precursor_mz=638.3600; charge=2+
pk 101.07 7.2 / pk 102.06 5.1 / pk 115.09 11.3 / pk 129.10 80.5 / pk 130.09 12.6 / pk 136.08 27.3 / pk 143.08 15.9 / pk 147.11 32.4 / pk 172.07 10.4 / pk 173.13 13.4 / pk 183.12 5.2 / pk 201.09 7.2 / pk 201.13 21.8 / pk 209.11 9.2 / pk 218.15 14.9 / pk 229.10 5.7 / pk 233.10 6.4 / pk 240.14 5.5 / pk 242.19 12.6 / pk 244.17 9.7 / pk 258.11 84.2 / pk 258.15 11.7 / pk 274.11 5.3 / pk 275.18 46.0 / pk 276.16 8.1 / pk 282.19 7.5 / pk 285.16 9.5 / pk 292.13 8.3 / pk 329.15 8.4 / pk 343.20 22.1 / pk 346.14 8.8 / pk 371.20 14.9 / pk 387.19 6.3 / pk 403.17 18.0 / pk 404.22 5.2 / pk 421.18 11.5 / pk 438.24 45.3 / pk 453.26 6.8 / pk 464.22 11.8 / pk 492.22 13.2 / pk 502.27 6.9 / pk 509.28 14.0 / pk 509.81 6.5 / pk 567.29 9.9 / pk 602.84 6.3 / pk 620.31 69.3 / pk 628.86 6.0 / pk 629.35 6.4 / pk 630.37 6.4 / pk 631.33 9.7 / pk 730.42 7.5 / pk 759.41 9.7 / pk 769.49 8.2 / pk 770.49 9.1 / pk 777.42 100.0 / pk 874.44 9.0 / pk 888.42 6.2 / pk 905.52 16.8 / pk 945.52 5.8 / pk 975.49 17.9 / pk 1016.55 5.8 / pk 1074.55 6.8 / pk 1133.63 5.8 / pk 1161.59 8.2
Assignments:
y1 +K 147.11
y2 +E 276.16
y3 +Q 404.22
y4 +Y 567.29
y6 +PL 777.42
y7 +K 905.52
y7++ 453.26
y8++ +L 509.81
y9 +D 1133.63
y10++ +A 602.84
b2 +AA 143.08
b3 +D 258.11
b4 +L 371.20
y1-H2O 129.10
y1-NH3 130.09
y2-H2O 258.15
y3-NH3 387.19
y6-H2O 759.41
a2 115.09
a4 343.20
parent-H2O++ 629.35
internal-YQE-H2O 403.17
internal-YQE 421.18
immonium Q 101.07
immonium E 102.06
immonium Y 136.08
Proposed peptides: {"AADLKPLYQEK": "99%"}
Mods: none
Elemental formula: C58H94N14O18
Monoisotopic mass: 1274.6871 Da
Share of listed intensity explained: 53%
Backbone bonds with an ion: 9 of 10
Measured neutral mass: 1274.705 Da
Residues the ladder does not order: P6-L7
Looks chimeric with: ISVTDENQLQK/2 at m/z 637.84, with b2 201.13, y2 275.18, y5 630.37, y7 874.44, y8 975.49, y9 1074.55, y10 1161.59

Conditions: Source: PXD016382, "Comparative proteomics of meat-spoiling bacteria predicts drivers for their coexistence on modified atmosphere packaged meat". Conditions of this sample: material: bacterial cells; medium: meat simulation medium; time: exponential growth phase. Proteins were proteolysed with trypsin. Note that the data were acquired on Q Exactive HF-X with HCD fragmentation.